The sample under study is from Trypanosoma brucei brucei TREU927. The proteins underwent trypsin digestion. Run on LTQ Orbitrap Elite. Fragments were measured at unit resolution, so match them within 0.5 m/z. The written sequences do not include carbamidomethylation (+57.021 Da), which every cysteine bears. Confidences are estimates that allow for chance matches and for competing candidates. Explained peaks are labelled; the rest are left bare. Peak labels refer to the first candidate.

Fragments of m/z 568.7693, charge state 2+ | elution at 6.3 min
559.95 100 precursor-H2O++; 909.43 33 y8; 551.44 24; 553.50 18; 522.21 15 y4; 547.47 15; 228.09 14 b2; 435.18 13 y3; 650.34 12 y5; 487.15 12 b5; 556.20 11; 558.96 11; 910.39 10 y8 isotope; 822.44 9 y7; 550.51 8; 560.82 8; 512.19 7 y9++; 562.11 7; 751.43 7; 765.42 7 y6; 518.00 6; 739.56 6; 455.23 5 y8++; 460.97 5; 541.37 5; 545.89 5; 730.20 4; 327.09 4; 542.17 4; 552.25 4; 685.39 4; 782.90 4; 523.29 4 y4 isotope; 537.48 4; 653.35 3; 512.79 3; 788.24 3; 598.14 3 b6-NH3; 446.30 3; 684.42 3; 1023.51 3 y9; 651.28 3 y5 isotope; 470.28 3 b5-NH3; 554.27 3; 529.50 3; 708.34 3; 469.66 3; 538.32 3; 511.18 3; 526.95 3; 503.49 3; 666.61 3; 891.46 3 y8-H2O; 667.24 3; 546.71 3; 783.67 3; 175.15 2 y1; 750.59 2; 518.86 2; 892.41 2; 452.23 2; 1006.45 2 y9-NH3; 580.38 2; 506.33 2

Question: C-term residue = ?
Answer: Residue: arginine (R).

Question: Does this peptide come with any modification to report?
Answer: No modifications to list.

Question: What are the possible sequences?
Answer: INSGDQSPYR
Confidence: 99%

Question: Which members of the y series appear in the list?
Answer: y1, y3, y4, y5, y6, y7, y8 and y9.